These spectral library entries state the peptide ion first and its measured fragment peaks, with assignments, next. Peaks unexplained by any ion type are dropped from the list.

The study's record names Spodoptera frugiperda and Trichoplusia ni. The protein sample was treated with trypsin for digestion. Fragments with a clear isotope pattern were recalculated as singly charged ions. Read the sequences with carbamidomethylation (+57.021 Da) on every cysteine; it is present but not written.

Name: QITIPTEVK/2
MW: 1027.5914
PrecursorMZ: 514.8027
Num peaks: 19
129.102 67 y1-18
130.086 44 y1-17
147.113 65 y1
214.155 39 a2
224.139 13 b2-18
242.150 7 b2
246.181 33 y2
310.139 19 internal PTE-18
325.187 15 b3-18
326.170 17 b3-17
328.151 35 internal PTE
357.214 10 y3-18
427.219 22 internal PTEV
438.272 11 b4-18
476.272 8 y4
555.314 8 y5-18
573.325 100 y5
765.415 9 b7-18
787.455 18 y7
Confidence: very strong, 99%

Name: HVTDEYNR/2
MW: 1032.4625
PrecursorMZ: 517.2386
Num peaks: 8
110.072 100 immonium H
175.119 19 y1
209.140 82 a2
237.135 27 b2
581.268 18 y4
696.284 5 y5
797.341 57 y6
896.408 21 y7
Confidence: very strong, 99%

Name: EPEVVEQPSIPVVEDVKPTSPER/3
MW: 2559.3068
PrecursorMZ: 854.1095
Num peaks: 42
167.082 7 internal PS-18
169.134 6 internal PV-28
173.129 3 internal SI-28
175.119 7 y1
183.113 10 internal SI-18
185.092 8 internal PS
197.129 7 internal PV
199.108 4 a2
201.124 9 internal SI
209.092 8 b2-18
227.103 6 b2
229.118 12 internal EV
240.098 4 internal EQ-18
258.109 7 internal EQ
280.167 10 internal PSI-18
296.197 4 internal PVV
298.177 5 internal PSI
326.171 6 internal PEV
338.135 32 b3-18
356.145 3 b3
357.178 5 internal VEQ
401.215 2 y3
425.239 6 internal PEVV
437.203 25 b4-18
455.214 5 b4
536.272 11 b5-18
540.267 7 internal PVVED
554.280 4 b5
639.335 4 internal PVVEDV
683.327 2 b6
686.347 29 y6
811.382 2 b7
814.442 9 y7
913.516 9 y8
1028.538 8 y9
1157.580 13 y10
1256.651 16 y11
1355.718 3 y12
1452.770 100 y13
1565.860 3 y14
1749.939 25 y16
1859.982 13 y17-18
Confidence: very strong, 99%